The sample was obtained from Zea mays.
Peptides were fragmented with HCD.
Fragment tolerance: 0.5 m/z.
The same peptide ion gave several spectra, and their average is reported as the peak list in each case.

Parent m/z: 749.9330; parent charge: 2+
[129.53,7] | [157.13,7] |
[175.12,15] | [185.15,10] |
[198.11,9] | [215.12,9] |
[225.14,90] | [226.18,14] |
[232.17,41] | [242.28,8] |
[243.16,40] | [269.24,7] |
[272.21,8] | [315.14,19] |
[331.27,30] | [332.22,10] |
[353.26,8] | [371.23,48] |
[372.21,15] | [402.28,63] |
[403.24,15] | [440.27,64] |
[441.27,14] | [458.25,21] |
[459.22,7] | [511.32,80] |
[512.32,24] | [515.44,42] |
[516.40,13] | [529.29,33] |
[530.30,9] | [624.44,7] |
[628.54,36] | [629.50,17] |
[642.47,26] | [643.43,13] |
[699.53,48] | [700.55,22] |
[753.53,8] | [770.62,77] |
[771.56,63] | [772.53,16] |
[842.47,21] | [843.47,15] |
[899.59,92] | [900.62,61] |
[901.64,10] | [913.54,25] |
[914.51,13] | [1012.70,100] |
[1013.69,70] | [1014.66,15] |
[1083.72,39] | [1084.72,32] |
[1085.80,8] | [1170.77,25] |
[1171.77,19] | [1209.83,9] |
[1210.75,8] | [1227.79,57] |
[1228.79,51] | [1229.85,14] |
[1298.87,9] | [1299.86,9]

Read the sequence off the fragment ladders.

Converting the precursor at m/z 749.9330 (2+) to neutral mass gives 1497.851 Da.

y-ion series, C-terminus onward, starting at 19.018 (water plus a proton):
y1 175.12: +156.10 = R
y2 232.17: +57.05 = G
y3 331.27: +99.10 = V
y4 402.28: +71.01 = A
y5 515.44: +113.16 = L/I
y6 628.54: +113.10 = L/I
y7 699.53: +70.99 = A
y8 770.62: +71.09 = A
y9 899.59: +128.97 = E
y10 1012.70: +113.11 = L/I
y11 1083.72: +71.02 = A
y12 1170.77: +87.05 = S
y13 1227.79: +57.02 = G
y14 1298.87: +71.08 = A
End of the y ladder to MH+: 199.99 = possibly A + E, or C + P, or L/I + S, or T + V

So far the sequence reads (199.99 Da)AGSALEAALLAVGR, with masses in place of the unread parts. Each L may be isoleucine.

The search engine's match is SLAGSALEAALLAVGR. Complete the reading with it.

199.99 Da is SL, whose residues add up to 200.116.
Calculated mass 1497.851 Da; observed 1497.851 Da.

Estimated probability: 99%
Interpreted peaks: 157.13 = y1-H2O, 175.12 = y1, 215.12 = y2-NH3, 232.17 = y2, 272.21 = b3, 331.27 = y3, 402.28 = y4, 403.24 = y4 13C, 515.44 = y5, 516.40 = y5 13C, 628.54 = y6, 629.50 = y6 13C, 699.53 = y7, 700.55 = y7 13C, 753.53 = y8-NH3, 770.62 = y8, 899.59 = y9, 900.62 = y9 13C, 1012.70 = y10, 1013.69 = y10 13C, 1083.72 = y11, 1084.72 = y11 13C, 1170.77 = y12, 1171.77 = y12 13C, 1209.83 = y13-H2O, 1227.79 = y13, 1228.79 = y13 13C, 1298.87 = y14, 1299.86 = y14 13C